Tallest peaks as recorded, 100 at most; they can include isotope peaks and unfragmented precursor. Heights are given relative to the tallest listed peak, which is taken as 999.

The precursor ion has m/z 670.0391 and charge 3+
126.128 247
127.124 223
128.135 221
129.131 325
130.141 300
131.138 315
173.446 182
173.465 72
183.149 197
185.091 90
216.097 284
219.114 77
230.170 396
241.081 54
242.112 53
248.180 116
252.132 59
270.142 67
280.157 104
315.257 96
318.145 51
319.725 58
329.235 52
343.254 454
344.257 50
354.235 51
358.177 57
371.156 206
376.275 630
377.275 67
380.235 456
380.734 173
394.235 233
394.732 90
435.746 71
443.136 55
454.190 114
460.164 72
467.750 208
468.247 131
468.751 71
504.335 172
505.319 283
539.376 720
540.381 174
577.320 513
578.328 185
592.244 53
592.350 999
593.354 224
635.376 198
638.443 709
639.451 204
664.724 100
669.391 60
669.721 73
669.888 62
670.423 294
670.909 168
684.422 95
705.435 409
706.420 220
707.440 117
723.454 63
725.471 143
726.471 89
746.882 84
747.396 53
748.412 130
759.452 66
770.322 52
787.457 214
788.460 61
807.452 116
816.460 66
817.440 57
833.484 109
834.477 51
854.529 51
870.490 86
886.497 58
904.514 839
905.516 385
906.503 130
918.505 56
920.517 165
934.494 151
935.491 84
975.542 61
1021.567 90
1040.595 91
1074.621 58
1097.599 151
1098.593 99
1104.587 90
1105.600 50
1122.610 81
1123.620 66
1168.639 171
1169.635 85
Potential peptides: {"[+229.1629]-ISM[+15.9949]PIM[+15.9949]VAPTAMQK[+229.1629]": "99%"}
Mods: a TMT 6/10/11-plex tag on the N-terminus, oxidation on M3, oxidation on M6 and a TMT 6/10/11-plex tag on K14 | Mass error: -0.9 ppm | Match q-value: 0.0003 | Order not shown by the fragments: S2-M3, P4-I5
Ions assigned:
904.514,y6
376.275,y1
577.320,b3
343.254,b1
230.170,whole tag
905.516,y6 13C
129.131,reporter ion
131.138,reporter ion
130.141,reporter ion
126.128,reporter ion
127.124,reporter ion
128.135,reporter ion
706.420,y4
787.457,b5
635.376,y3
578.328,b3 13C
504.335,y2
934.494,b6
906.503,a6
807.452,y5
315.257,a1
1040.595,b8-CH4SO
1104.587,b8
870.490,b6-CH4SO
935.491,b6 13C
377.275,y1 13C
723.454,b5-CH4SO
788.460,b5 13C
975.542,y7
1074.621,y8
886.497,y6-H2O
358.177,internal M[+15.9949]PI
318.145,internal M[+15.9949]VA
1105.600,b8 13C
344.257,b1 13C

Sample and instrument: Organism: Arabidopsis thaliana. Enzymatic digestion was performed using trypsin. Mass spectrometer: Q Exactive. Fragmentation method: HCD.